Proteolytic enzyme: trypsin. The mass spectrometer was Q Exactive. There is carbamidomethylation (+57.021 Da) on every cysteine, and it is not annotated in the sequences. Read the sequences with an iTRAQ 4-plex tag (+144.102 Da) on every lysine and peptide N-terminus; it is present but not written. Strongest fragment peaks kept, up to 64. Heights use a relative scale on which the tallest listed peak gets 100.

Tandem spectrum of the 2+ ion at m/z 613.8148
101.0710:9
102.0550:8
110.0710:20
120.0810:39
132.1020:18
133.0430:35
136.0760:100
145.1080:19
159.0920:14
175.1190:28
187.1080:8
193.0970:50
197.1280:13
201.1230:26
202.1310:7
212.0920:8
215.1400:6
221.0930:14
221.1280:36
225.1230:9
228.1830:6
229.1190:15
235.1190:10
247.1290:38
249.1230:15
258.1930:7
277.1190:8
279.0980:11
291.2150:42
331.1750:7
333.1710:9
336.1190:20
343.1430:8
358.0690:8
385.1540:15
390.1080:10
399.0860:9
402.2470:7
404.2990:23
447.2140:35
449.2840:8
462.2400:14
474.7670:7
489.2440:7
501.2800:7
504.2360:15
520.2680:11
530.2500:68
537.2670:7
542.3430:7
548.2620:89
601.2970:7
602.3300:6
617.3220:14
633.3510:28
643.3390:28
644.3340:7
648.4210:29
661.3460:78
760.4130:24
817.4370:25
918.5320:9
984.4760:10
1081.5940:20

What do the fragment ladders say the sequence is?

The precursor appears at m/z 613.8148 with charge 2+; its neutral mass is 1225.615 Da.

b-ion series, N-terminus onward, starting at 1.007 (a proton):
b1 202.1310: +201.1237 = G with the terminal +144.10
b2 333.1710: +131.0400 = M
b3 447.2140: +114.0430 = N
b4 548.2620: +101.0480 = T
b5 661.3460: +113.0840 = L/I
b6 760.4130: +99.0670 = V
b7 817.4370: +57.0240 = G
Beyond the last b ion, up to the whole peptide (MH+, less water): 391.17 = a gap, not read here

The steps fix GMNTLVG[gap 391.17], where a mass stands for residues that they leave open. Any L could be I.

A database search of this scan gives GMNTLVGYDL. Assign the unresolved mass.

391.17 Da is YDL, whose residues add up to 391.174.
The whole peptide comes to 1225.613 Da, against 1225.615 measured.

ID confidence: 99%
Ion assignments:
136.0760 → imm. Y
548.2620 → b4
661.3460 → b5
530.2500 → b4-18
193.0970 → int. GY-28
247.1290 → y2
447.2140 → b3
643.3390 → b5-18
633.3510 → a5
817.4370 → b7
760.4130 → b6
336.1190 → int. GYD
145.1080 → whole tag
132.1020 → y1
229.1190 → y2-18
221.0930 → int. GY
197.1280 → int. TL-18
520.2680 → a4
279.0980 → int. YD
333.1710 → b2
202.1310 → b1
215.1400 → int. TL